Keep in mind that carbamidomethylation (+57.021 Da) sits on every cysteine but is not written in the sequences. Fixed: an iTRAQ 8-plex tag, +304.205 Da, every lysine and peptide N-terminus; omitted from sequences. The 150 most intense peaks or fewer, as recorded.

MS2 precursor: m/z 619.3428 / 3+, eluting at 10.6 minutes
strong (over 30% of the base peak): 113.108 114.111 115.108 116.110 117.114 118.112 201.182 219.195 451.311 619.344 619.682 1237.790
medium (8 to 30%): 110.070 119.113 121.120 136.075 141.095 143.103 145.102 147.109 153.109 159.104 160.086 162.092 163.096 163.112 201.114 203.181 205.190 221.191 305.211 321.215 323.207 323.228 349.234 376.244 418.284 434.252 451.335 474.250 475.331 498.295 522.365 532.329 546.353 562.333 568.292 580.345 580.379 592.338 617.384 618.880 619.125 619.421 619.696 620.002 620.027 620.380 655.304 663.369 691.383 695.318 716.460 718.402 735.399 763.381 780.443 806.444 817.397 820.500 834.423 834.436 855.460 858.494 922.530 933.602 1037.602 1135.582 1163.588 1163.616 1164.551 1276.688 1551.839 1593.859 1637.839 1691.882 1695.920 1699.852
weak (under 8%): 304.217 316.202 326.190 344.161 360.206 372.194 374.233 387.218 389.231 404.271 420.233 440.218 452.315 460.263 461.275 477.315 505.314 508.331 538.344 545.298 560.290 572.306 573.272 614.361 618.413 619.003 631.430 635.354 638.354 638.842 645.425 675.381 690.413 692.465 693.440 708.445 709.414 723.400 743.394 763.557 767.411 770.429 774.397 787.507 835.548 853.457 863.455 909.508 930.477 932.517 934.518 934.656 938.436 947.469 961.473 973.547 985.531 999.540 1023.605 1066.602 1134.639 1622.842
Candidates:
- DREEISEIEK [90%]
Chemical formula: C65[13C]14H134N20[15N]2O28; Mass error: -4.4 ppm; Share of listed intensity explained: 31%; Cleavages seen: 6 of 9; Measured neutral mass: 1855.007 Da
Ion assignments:
  451.311 y1+
  693.440 y3+
  909.508 y5+
  420.233 b1+
  834.423 b4+
  474.250 b5++
  1163.588 b7+
  1276.688 b8+
  638.842 b8++
  1134.639 y7-NH3+
  817.397 b4-NH3+
  930.477 b5-NH3+
  1135.582 a7+
  619.344 precursor+++
  305.211 whole tag
  113.108 reporter
  114.111 reporter
  115.108 reporter
  116.110 reporter
  117.114 reporter
  118.112 reporter
  119.113 reporter
  121.120 reporter
  452.315 y1+ 13C
  619.682 precursor+++ 13C

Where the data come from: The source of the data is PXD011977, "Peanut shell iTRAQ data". Sample: Arachis hypogaea. Sample conditions: run type: fraction series; material: shell; extract: high-pH reversed-phase peptide fraction; itraq channels: mixed treatment conditions. Protein cleavage by trypsin. Mass spectrometer used: TripleTOF 5600.